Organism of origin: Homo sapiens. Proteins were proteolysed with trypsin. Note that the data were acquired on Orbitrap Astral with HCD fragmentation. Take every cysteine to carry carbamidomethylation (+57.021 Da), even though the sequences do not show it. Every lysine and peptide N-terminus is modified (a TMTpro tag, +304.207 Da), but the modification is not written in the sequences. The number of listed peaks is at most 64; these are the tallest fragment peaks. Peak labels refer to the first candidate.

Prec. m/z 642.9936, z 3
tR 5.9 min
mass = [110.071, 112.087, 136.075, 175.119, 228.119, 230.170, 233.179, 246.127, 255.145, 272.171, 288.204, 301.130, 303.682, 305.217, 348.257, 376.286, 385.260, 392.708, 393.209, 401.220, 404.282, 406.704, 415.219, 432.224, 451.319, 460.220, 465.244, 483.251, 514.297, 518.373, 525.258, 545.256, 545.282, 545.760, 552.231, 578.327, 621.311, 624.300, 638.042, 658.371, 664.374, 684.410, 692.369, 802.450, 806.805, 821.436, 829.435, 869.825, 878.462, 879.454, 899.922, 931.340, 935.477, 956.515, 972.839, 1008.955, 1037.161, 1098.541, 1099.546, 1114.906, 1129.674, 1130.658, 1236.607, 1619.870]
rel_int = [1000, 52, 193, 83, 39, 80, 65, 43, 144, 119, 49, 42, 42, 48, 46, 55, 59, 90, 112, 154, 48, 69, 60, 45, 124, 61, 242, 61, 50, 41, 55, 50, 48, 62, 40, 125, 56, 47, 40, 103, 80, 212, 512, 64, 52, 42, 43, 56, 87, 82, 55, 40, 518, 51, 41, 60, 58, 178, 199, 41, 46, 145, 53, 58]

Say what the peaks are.
175.119,y1
272.171,y2
385.260,y3
545.282,y4
658.371,y5
821.436,y6
878.462,y7
935.477,y8
1098.541,y9
465.244,b1
578.327,b2
692.369,b3
829.435,b4
415.219,b4^2+
525.258,b6^2+
255.145,y2-17
406.704,b4-17^2+
545.256,b7-17^2+
664.374,a3
301.130,internal HY
110.071,H immonium
112.087,R-17 immonium
136.075,Y immonium
305.217,cleaved tag
545.760,b7-17^2+ 13C
1099.546,y9 13C

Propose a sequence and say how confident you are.
- CINHYGGYLCLPR, probability 0.99

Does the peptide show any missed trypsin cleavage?
Missed cleavages: none.

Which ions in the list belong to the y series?
y1, y2, y3, y4, y5, y6, y7, y8 and y9.